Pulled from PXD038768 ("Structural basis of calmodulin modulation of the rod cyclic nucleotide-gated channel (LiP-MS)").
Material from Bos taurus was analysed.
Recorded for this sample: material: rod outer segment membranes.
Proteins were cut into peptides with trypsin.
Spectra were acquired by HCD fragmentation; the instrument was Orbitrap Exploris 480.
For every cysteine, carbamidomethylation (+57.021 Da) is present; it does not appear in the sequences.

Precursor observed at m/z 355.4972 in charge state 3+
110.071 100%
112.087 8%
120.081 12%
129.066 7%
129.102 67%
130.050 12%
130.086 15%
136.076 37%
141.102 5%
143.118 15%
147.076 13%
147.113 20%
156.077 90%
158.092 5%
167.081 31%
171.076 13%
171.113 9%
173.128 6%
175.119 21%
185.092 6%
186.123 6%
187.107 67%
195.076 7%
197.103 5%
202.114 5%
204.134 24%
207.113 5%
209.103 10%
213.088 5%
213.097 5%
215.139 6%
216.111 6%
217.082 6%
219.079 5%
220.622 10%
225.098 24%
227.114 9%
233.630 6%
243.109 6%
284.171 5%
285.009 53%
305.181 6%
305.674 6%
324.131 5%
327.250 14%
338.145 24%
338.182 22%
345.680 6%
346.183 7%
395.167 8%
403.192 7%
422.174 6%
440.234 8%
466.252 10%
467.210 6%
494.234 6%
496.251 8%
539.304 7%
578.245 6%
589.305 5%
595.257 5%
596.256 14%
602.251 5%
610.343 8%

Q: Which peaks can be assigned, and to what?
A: [(147.113, "y1+"), (204.134, "y2+"), (589.305, "y5+"), (345.680, "y6++"), (403.192, "y7++"), (129.102, "y1-H2O+"), (130.086, "y1-NH3+"), (186.123, "y2-H2O+"), (187.107, "y2-NH3+"), (422.174, "b7-H2O++"), (112.087, "imm. R-NH3")]

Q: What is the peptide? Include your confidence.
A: QMDTNRDGK
Estimated probability: 99%
Other contenders: none in contention

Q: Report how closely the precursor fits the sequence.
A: Referenced to the computed m/z of 355.4978, the error is -1.8 ppm.

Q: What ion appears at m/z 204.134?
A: Peak m/z 204.134 -> y2+: the last 2 residues (GK), charge 1+.

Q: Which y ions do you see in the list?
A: y1, y2, y5, y6 and y7.